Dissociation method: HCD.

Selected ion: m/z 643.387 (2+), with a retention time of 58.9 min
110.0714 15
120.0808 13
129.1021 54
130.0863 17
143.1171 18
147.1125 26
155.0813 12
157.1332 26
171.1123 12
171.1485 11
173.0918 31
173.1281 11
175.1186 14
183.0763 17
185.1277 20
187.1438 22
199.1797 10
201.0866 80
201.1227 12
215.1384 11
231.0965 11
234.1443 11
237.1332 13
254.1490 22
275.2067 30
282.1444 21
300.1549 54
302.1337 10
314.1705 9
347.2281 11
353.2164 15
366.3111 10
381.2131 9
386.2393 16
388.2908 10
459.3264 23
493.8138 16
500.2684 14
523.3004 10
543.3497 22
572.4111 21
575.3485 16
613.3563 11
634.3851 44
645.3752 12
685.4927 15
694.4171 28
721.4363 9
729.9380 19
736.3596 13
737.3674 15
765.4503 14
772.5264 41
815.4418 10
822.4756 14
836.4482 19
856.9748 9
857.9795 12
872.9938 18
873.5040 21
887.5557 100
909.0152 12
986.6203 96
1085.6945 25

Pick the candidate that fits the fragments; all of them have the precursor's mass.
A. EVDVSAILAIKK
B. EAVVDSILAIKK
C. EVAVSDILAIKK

Choice B, EAVVDSILAIKK. Per candidate, the matched b and y ions number 6 for A, 14 for B and 10 for C.

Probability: 99%
Fragment ions: 147.1125 y1 | 275.2067 y2 | 388.2908 y3 | 459.3264 y4 | 572.4111 y5 | 685.4927 y6 | 772.5264 y7 | 887.5557 y8 | 986.6203 y9 | 493.8138 y9++ | 1085.6945 y10 | 543.3497 y10++ | 201.0866 b2 | 300.1549 b3 | 129.1021 y1-H2O | 130.0863 y1-NH3 | 183.0763 b2-H2O | 282.1444 b3-H2O | 381.2131 b4-H2O | 173.0918 a2 | 634.3851 p-H2O++ | 143.1171 internal AV-CO | 157.1332 internal LA-CO | 171.1123 internal AV | 173.1281 internal SI-CO | 185.1277 internal LA | 201.1227 internal SI | 302.1337 internal VDS | 314.1705 internal VVD